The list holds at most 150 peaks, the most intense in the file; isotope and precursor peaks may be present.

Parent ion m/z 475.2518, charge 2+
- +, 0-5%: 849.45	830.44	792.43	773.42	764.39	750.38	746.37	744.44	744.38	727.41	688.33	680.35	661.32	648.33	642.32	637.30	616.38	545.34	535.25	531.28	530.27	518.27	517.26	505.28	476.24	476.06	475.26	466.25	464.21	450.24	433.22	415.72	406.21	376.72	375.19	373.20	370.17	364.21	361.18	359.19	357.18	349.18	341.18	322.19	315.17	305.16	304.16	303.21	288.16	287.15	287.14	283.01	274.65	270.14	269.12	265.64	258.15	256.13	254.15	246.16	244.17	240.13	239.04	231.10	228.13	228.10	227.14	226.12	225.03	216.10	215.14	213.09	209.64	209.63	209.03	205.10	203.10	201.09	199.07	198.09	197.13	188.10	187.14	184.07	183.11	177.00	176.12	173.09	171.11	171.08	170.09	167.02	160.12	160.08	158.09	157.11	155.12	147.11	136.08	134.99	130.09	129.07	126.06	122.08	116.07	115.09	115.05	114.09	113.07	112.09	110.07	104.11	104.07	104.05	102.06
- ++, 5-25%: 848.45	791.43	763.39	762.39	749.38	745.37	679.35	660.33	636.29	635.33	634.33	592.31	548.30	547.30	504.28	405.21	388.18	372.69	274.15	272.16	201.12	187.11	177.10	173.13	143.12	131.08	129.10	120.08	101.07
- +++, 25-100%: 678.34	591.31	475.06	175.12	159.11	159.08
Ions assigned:
175.12 y1+ +R
304.16 y2+ +E
405.21 y3+ +T
504.28 y4+ +V
591.31 y5+ +S
678.34 y6+ +S
791.43 y7+ +L
848.45 y8+ +G
159.08 b2+ +TG
272.16 b3+ +L
359.19 b4+ +S
157.11 y1-H2O+
158.09 y1-NH3+
287.14 y2-NH3+
388.18 y3-NH3+
287.15 y5-H2O++
660.33 y6-H2O+
661.32 y6-NH3+
773.42 y7-H2O+
830.44 y8-H2O+
415.72 y8-H2O++
254.15 b3-H2O+
341.18 b4-H2O+
131.08 a2+
244.17 a3+
466.25 precursor-H2O++
143.12 GL-CO internal
159.11 SV-CO internal
171.11 GL internal
173.13 LS-CO internal
183.11 LS-H2O internal
187.11 SV internal
201.12 LS internal
203.10 TE-CO internal
213.09 TE-H2O internal
231.10 TE internal
240.13 GLS-H2O internal
258.15 GLS internal
270.14 LSS-H2O internal
288.16 LSS internal
375.19 SSVT internal
102.06 immonium E
112.09 immonium R-NH3
160.08 b2+ 13C
160.12 SV-CO internal 13C
176.12 y1+ 13C
305.16 y2+ 13C
406.21 y3+ 13C
505.28 y4+ 13C
592.31 y5+ 13C
679.35 y6+ 13C
680.35 y6+ 13C2
792.43 y7+ 13C
849.45 y8+ 13C
Matches: {"TGLSSVTER": "secure, 99%"}
Mods: none | Intensity explained: 58% | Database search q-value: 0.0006 | Precursor neutral mass: 948.489 Da

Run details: Derived from Macrostomum lignano. Sample details: strain: DV1. Digestion: trypsin. The fragmentation method was HCD, and the measurements were made on Q Exactive.